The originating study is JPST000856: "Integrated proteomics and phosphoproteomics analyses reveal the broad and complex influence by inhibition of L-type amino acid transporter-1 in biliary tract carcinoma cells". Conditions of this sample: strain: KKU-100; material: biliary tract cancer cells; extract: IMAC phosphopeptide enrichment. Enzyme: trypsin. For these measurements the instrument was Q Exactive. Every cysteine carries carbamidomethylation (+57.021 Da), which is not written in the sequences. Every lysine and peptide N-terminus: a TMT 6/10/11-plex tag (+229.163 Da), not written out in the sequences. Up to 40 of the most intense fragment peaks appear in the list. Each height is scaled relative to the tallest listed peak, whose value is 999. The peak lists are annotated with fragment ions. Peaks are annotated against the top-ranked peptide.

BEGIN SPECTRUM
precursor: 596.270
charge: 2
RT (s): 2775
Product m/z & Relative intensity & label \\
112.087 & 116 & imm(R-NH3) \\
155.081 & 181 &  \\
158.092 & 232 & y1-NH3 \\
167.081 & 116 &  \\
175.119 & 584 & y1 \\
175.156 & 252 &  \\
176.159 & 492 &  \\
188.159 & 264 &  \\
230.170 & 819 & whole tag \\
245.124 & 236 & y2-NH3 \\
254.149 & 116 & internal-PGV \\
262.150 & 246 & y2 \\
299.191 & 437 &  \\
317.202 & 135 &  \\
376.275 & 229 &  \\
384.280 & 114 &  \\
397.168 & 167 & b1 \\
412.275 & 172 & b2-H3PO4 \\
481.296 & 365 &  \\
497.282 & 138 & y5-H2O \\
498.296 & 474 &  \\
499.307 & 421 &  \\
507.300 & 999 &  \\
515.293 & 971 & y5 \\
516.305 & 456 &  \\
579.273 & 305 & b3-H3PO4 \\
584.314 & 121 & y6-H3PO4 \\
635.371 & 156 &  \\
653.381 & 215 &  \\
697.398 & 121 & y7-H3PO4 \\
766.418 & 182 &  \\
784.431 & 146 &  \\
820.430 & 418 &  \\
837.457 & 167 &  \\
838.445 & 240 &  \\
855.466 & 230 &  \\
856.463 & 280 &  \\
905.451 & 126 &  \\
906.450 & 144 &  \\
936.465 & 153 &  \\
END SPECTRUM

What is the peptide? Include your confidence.
S(ph)LS(ph)PGVSR (probable)

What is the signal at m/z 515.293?
What appears at m/z 515.293 is y5, namely the last 5 residues (PGVSR), charge 1+.